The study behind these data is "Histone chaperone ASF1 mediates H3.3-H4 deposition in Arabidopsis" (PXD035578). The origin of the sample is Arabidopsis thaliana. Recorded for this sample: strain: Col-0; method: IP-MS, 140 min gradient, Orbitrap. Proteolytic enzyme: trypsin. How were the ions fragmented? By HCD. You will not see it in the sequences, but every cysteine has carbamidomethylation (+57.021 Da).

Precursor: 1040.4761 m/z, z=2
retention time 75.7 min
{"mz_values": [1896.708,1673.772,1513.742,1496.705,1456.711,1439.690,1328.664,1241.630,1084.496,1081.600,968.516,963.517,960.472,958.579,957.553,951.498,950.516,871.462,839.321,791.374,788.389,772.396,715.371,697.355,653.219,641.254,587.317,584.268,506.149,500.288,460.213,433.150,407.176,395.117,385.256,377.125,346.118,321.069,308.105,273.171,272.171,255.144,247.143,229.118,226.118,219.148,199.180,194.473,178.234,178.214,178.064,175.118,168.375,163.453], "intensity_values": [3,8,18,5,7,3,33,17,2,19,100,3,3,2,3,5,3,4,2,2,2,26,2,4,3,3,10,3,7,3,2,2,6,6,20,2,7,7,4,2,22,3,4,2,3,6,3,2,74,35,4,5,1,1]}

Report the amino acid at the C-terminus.
Arginine [R].

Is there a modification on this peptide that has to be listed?
Negative.

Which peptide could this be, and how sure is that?
VFCCGQSCLPVGQSDIPR
Confidence: 0.99
Runners-up: nothing close

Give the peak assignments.
175.12 (y1); 219.15 (a2); 229.12 (int. DI); 247.14 (b2); 255.14 (y2-NH3); 272.17 (y2); 308.11 (int. FC); 321.07 (int. CC); 346.12 (int. CGQ); 385.26 (y3); 407.18 (b3); 433.15 (int. CGQS); 500.29 (y4); 506.15 (int. CCGQ); 584.27 (int. PVGQSD); 587.32 (y5); 715.37 (y6); 772.40 (y7); 839.32 (b7); 871.46 (y8); 951.50 (y9-NH3); 968.52 (y9); 1081.60 (y10); 1241.63 (y11); 1328.66 (y12); 1439.69 (y13-NH3); 1456.71 (y13); 1496.71 (y14-NH3); 1513.74 (y14); 1673.77 (y15)

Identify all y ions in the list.
y1, y2, y3, y4, y5, y6, y7, y8, y9, y10, y11, y12, y13, y14 and y15.

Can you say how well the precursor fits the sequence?
Calc. m/z 1040.4741, error +1.9 ppm.